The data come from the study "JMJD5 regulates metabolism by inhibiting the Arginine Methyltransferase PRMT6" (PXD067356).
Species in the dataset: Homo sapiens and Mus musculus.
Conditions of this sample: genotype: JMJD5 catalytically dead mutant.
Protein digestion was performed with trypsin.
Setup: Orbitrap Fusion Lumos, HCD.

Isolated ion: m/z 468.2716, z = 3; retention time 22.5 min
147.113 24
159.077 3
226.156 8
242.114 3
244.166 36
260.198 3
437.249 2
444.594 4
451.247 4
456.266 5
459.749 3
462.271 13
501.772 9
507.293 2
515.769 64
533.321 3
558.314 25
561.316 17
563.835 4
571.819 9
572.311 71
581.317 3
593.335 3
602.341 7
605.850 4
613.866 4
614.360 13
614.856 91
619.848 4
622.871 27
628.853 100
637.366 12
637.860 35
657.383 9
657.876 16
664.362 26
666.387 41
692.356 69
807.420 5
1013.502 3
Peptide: ASTLSRREELLK (0.99)
Modified residues: none
Monoisotopic mass: 1401.7940 Da
Precursor mass error: -0.7 ppm
Intensity explained: 53%
Bond coverage: 6 of 11
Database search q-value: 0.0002
Order not fixed by the main ion series: T3-E8
Matched peaks: [(628.853, "b11^2"), (572.311, "b10^2"), (515.769, "b9^2"), (666.387, "y11^2"), (622.871, "y10^2"), (147.113, "y1"), (657.876, "y11-NH3^2"), (462.271, "p-H2O^3"), (614.360, "y10-NH3^2"), (657.383, "y11-H2O^2"), (451.247, "b8^2"), (619.848, "b11-H2O^2"), (613.866, "y10-H2O^2"), (444.594, "y11^3"), (563.835, "y9-NH3^2"), (159.077, "b2"), (260.198, "y2"), (1013.502, "b9-NH3"), (242.114, "b3-H2O"), (507.293, "y8-NH3^2")]